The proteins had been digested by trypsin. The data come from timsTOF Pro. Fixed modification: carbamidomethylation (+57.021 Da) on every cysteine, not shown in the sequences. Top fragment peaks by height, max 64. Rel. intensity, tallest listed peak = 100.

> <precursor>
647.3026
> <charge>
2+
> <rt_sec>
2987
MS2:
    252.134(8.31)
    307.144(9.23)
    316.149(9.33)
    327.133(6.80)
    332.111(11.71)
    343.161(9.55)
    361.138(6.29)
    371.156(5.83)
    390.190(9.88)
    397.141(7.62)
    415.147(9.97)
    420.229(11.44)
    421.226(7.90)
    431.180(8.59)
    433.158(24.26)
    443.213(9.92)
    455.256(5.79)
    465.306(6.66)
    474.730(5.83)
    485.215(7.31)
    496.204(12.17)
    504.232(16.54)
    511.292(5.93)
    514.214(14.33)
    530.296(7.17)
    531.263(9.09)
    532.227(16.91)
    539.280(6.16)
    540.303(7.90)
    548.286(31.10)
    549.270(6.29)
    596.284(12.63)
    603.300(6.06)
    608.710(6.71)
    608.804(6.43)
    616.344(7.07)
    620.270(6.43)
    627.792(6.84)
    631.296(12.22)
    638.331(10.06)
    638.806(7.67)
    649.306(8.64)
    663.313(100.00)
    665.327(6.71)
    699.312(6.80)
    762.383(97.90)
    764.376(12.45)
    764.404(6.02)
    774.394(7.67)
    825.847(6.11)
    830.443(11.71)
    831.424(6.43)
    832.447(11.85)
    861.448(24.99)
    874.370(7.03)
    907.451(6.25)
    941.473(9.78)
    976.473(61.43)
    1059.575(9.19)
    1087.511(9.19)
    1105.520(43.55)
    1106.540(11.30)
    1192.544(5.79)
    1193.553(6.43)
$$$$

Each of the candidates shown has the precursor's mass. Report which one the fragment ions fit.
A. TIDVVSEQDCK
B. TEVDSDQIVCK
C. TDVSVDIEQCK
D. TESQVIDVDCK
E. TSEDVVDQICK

E; TSEDVVDQICK. Ion matches (b and y): 2 for A, 4 for B, 3 for C, 3 for D and 13 for E.

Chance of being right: 0.99
Annotated peaks: y2 +CK 307.14 | y3 +I 420.23 | y4 +Q 548.29 | y5 +D 663.31 | y6 +V 762.38 | y7 +V 861.45 | y8 +D 976.47 | y9 +E 1105.52 | y10 +S 1192.54 | b4 433.16 | b5 +V 532.23 | b6 +V 631.30 | b8 +DQ 874.37 | y4-NH3 531.26 | y9-H2O 1087.51 | b4-H2O 415.15 | b5-H2O 514.21 | a5 504.23 | a6 603.30 | int(SED) 332.11 | int(VDQ) 343.16 | int(SEDV) 431.18 | int(EDVV) 443.21 | y10 isotope 1193.55